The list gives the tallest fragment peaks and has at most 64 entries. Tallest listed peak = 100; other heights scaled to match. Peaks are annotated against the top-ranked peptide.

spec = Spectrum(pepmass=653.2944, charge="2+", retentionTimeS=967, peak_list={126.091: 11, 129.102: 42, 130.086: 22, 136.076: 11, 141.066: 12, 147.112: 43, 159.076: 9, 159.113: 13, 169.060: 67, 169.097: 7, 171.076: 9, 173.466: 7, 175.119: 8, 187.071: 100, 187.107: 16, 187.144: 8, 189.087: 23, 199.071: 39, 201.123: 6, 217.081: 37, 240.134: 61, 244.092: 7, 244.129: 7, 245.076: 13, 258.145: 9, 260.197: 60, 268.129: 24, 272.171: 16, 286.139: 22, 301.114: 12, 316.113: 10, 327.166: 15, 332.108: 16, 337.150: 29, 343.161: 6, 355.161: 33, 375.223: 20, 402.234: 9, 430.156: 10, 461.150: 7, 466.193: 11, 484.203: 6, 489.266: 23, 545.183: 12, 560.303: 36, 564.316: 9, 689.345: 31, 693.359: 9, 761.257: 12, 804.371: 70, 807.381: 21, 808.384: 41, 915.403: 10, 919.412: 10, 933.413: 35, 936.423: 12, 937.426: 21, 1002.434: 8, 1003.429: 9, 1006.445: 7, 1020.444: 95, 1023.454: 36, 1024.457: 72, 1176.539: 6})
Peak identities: {"y1 +K": 147.112, "y2 +I": 260.197, "y3 +D": 375.223, "y4 +N": 489.266, "y5 +A": 560.303, "y6 +E": 689.345, "y7 +D": 804.371, "y8 +E": 933.413, "y9 +S": 1020.444, "y11 +GV": 1176.539, "b2 +EG": 187.071, "b3 +V": 286.139, "y1-H2O": 129.102, "y1-NH3": 130.086, "y8-H2O": 915.403, "y9-H2O": 1002.434, "y9-NH3": 1003.429, "b2-H2O": 169.060, "b3-H2O": 268.129, "b4-H2O": 355.161, "b5-H2O": 484.203, "a2": 159.076, "a3": 258.145, "internal VS-CO": 159.113, "internal VS-H2O": 169.097, "internal VS": 187.107, "internal SE-CO": 189.087, "internal SE-H2O": 199.071, "internal SE": 217.081, "internal GVS": 244.129, "internal ED": 245.076, "internal AND": 301.114, "internal DEA": 316.113, "internal SED": 332.108, "internal NDI": 343.161, "internal DEAN": 430.156, "internal SEDE": 461.150}
Rank 1: EGVSEDEANDIK
Estimated confidence: near certain, 99%
Other contenders: none found
Modified residues: none
Molecular formula: C52H84N14O25
Precursor mass error: +0.8 ppm
Measured neutral mass: 1304.574 Da
Order taken from the database: none

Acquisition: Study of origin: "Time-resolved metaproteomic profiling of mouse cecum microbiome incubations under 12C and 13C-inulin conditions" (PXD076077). The protein sample was treated with trypsin for digestion. The fragmentation method was HCD, and the measurements were made on Orbitrap Fusion.